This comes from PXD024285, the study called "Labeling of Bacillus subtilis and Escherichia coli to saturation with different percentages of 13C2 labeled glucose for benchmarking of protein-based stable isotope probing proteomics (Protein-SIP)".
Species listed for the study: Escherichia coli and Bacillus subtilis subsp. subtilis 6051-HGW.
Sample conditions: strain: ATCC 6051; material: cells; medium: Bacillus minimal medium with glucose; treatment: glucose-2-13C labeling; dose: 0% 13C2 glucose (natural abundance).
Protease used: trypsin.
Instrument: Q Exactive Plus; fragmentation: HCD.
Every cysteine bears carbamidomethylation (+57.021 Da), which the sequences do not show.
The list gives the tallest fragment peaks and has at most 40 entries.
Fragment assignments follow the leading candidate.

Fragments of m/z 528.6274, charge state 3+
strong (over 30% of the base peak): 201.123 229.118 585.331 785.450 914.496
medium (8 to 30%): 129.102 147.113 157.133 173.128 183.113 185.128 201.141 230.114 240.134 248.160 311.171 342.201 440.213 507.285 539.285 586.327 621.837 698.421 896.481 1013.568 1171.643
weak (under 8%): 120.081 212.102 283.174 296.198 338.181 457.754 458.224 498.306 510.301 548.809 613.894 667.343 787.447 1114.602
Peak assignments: 147.113 [y1], 248.160 [y2], 498.306 [y4], 585.331 [y5], 698.421 [y6], 785.450 [y7], 914.496 [y8], 457.754 [y8++], 1013.568 [y9], 507.285 [y9++], 1114.602 [y10], 1171.643 [y11], 586.327 [y11++], 621.837 [y12++], 229.118 [b2], 342.201 [b3], 129.102 [y1-H2O], 896.481 [y8-H2O], 548.809 [y10-H2O++], 201.123 [a2], 157.133 [int(IA-CO)], 185.128 [int(IA)], 212.102 [int(AGT-H2O)], 230.114 [int(AGT)], 338.181 [int(ISH)]
Peptide call: IDIAGTVESISHITK
Estimated probability: 99%
Calculated mass: 1582.8566 Da
Mass error: +2.4 ppm
Bonds covered: 12 of 14
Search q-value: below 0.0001
Precursor neutral mass: 1582.860 Da
Order not fixed by the main ion series: I1-D2, H12-I13